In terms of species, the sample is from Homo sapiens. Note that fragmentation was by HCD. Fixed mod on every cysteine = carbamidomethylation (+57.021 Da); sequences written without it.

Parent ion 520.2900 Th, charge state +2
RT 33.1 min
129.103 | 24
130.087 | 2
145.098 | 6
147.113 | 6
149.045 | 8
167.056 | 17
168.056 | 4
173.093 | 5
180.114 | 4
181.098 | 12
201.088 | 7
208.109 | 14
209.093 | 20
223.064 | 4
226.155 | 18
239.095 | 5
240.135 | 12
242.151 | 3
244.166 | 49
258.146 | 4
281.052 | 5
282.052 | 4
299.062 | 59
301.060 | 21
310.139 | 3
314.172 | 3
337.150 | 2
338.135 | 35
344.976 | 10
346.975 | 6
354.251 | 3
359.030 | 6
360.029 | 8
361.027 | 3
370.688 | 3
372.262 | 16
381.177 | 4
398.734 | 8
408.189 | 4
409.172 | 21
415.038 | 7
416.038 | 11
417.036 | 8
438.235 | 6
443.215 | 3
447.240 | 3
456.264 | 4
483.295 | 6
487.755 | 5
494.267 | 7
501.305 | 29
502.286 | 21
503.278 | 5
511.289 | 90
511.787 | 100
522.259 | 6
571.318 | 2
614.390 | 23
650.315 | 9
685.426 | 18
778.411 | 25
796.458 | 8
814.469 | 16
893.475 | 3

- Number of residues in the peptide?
  Residue count: 9.

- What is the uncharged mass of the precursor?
  1038.565 Da, calculated as (m/z − 1.00728) × 2.

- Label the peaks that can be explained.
  p-H2O++ M+1 = 511.787; p-H2O++ = 511.289; y2 = 244.166; b3-NH3 = 338.135; y4 = 501.305; b7-H2O = 778.411; y1-H2O = 129.103; y5 = 614.390; b4-NH3 = 409.172; b2-NH3 = 209.093; y6 = 685.426; y2-H2O = 226.155; y3 = 372.262; y7 = 814.469; b2-H2O = 208.109; EK-H2O internal = 240.135; b6-H2O = 650.315; y7-H2O++ = 398.734; y7-H2O = 796.458; EA internal = 201.088; y1 = 147.113; y4-H2O = 483.295; b5-NH3 = 522.259; b8-H2O++ = 438.235; EA-CO internal = 173.093; EK internal = 258.146; b4-H2O = 408.189; y8++ = 456.264; b8 = 893.475; b8++ = 447.240; y4-H2O++ = 242.151; EAI internal = 314.172; y3-H2O = 354.251; EAIE internal = 443.215; b3-H2O = 337.150; y1-NH3 = 130.087

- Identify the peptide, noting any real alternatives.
  QPEAIEKPK
How sure: 0.90

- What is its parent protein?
  Dual specificity calcium/calmodulin-dependent 3',5'-cyclic nucleotide phosphodiesterase 1C (PDE1C, Q14123), residues 358 to 366.

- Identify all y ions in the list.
  y1, y2, y3, y4, y5, y6, y7 and y8.

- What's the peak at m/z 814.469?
  m/z 814.469 is y7: the last 7 residues (EAIEKPK), charge 1+.